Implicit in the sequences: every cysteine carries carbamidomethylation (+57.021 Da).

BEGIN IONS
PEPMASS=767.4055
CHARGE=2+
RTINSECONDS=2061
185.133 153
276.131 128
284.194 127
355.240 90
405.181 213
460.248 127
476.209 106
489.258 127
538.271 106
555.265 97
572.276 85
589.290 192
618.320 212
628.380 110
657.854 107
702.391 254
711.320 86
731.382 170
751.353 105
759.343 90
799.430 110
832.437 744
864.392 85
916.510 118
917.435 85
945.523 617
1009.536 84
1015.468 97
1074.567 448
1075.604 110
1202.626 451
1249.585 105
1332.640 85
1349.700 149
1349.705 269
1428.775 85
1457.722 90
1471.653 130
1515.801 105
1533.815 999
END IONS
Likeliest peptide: LAFQEITIEDLNK (prob. 99%)
Modifications: none
Chemical formula: C69H112N16O23
Precursor mass error: -7.9 ppm
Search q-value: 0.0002
Protein match: Protein SlyX (slyX, A6TEY6)
Protein's organism: Klebsiella pneumoniae
Measured neutral mass: 1532.796 Da
Order taken from the database: L1-A2, D10-K13
Matched peaks: {"185.133": "b2", "276.131": "internal FQ", "405.181": "internal FQE", "460.248": "b4", "476.209": "internal AFQE", "489.258": "y4", "572.276": "b5-NH3", "589.290": "b5", "618.320": "y5", "702.391": "b6", "731.382": "y6", "832.437": "y7", "916.510": "b8", "945.523": "y8", "1074.567": "y9", "1202.626": "y10", "1332.640": "y11-NH3", "1349.700": "y11", "1533.815": "precursor"}

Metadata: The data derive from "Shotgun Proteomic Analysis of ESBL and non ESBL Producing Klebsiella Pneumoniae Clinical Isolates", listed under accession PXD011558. The material is from Klebsiella pneumoniae subsp. pneumoniae KP5-1. Digest: trypsin. Instrument used: TripleTOF 5600.